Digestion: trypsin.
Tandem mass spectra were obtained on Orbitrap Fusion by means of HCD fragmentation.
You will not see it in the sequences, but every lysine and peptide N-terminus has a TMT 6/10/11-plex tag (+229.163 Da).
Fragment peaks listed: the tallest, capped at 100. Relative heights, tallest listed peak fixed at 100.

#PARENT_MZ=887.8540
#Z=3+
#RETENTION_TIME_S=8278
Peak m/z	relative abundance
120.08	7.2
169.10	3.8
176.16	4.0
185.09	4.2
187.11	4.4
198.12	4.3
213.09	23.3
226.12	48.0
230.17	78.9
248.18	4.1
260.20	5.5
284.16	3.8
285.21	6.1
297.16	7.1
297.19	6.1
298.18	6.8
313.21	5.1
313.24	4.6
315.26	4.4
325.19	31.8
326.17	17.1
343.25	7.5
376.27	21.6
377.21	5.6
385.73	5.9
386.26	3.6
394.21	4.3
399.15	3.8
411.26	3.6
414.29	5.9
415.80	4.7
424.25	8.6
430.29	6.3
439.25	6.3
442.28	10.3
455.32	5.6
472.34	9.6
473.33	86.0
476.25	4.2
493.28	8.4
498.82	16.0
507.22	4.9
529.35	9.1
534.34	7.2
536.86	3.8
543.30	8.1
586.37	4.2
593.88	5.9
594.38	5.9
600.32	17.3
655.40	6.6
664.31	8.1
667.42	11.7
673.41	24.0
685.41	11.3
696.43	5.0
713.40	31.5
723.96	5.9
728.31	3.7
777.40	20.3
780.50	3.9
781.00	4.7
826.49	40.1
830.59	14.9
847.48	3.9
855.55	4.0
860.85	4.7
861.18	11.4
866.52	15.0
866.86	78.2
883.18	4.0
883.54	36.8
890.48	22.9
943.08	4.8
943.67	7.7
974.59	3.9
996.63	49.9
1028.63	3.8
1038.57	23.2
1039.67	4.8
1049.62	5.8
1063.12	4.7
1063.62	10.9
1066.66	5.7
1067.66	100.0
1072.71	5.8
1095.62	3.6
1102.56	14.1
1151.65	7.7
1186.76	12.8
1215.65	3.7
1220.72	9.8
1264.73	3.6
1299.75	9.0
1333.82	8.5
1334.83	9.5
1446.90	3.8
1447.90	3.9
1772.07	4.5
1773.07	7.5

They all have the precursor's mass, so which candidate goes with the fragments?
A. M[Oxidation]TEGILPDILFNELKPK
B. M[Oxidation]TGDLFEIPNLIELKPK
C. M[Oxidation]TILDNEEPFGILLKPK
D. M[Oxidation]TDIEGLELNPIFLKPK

A, which is M[Oxidation]TEGILPDILFNELKPK.

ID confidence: 99%
Annotated peaks: 120.08 is immonium F, 230.17 is intact tag, 326.17 is int(LPD), 376.27 is y1, 377.21 is b1, 415.80 is y3^2+, 439.25 is int(ILPD), 455.32 is y2-H2O, 472.34 is y4^2+, 473.33 is y2, 536.86 is y5^2+, 543.30 is b3-CH4SO, 593.88 is y6^2+, 594.38 is y6^2+ iso1, 600.32 is b4-CH4SO, 664.31 is b4, 667.42 is y7^2+, 713.40 is b5-CH4SO, 723.96 is y8^2+, 777.40 is b5, 780.50 is y9^2+, 781.00 is y9^2+ iso1, 826.49 is b6-CH4SO, 830.59 is y3, 866.52 is precursor-CH4SO^3+, 890.48 is b6, 943.08 is y12^2+, 943.67 is y4, 1038.57 is b8-CH4SO, 1072.71 is y5, 1102.56 is b8, 1151.65 is b9-CH4SO, 1186.76 is y6, 1215.65 is b9, 1264.73 is b10-CH4SO, 1333.82 is y7, 1334.83 is y7 iso1, 1446.90 is y8, 1447.90 is y8 iso1, 1772.07 is y11, 1773.07 is y11 iso1